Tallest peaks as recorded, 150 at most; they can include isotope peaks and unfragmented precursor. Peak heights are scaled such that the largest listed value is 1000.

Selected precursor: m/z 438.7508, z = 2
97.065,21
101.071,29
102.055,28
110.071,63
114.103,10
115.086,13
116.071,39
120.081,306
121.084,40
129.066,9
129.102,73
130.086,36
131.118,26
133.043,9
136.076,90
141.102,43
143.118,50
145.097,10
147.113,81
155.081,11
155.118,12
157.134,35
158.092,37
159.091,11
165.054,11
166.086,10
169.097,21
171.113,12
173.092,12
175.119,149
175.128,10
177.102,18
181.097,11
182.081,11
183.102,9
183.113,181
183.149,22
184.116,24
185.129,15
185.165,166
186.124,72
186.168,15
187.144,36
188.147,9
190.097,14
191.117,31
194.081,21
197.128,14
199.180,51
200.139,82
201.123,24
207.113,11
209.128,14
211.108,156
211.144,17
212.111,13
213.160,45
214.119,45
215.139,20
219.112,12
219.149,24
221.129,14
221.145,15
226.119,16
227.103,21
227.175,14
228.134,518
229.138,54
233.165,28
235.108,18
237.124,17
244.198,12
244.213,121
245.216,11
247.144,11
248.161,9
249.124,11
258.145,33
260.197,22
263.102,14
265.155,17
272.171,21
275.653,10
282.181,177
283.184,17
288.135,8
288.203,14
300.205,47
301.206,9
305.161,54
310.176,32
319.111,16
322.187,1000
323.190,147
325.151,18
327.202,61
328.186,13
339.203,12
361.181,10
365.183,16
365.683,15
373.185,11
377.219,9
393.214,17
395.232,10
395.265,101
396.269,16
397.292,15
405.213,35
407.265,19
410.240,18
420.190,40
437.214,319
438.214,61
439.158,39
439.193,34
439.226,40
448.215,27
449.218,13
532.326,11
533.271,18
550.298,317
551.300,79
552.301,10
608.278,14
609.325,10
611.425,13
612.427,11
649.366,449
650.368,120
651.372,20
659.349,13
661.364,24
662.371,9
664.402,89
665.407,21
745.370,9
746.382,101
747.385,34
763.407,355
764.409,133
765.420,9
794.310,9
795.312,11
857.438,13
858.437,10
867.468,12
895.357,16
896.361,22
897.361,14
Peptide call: LNVIDFR (firm, 98%)
Formula: C40H65N11O11
Error: +0.6 ppm
Explained intensity: 59%
Measured neutral mass: 875.487 Da
Order not shown by the fragments: I4-D5
Fragment ions: 120.081 imm. F, 121.084 imm. F 13C, 158.092 y1-NH3, 175.119 y1, 185.165 int VI-CO, 186.124 int NV-CO, 186.168 int VI-CO 13C, 200.139 a2, 211.108 b2-NH3, 212.111 b2-NH3 13C, 213.160 int VI, 214.119 int NV, 228.134 b2, 229.138 b2 13C, 235.108 int DF-CO, 263.102 int DF, 275.653 y4²⁺, 305.161 y2-NH3, 310.176 b3-NH3, 322.187 y2, 323.190 y2 13C, 327.202 b3, 328.186 int VID, 420.190 y3-NH3, 533.271 y4-NH3, 550.298 y4, 551.300 y4 13C, 552.301 y4 13C2, 649.366 y5, 650.368 y5 13C, 651.372 y5 13C2, 746.382 y6-NH3, 747.385 y6-NH3 13C, 763.407 y6, 764.409 y6 13C

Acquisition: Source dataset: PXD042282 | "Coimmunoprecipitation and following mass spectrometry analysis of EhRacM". Sample: Entamoeba histolytica HM-1:IMSS. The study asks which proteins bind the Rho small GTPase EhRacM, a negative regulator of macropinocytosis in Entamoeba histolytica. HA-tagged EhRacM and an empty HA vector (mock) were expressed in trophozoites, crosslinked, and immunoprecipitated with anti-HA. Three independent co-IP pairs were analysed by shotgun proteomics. Enzyme used for proteolysis: trypsin. Mass spectrometer: Orbitrap Fusion Lumos.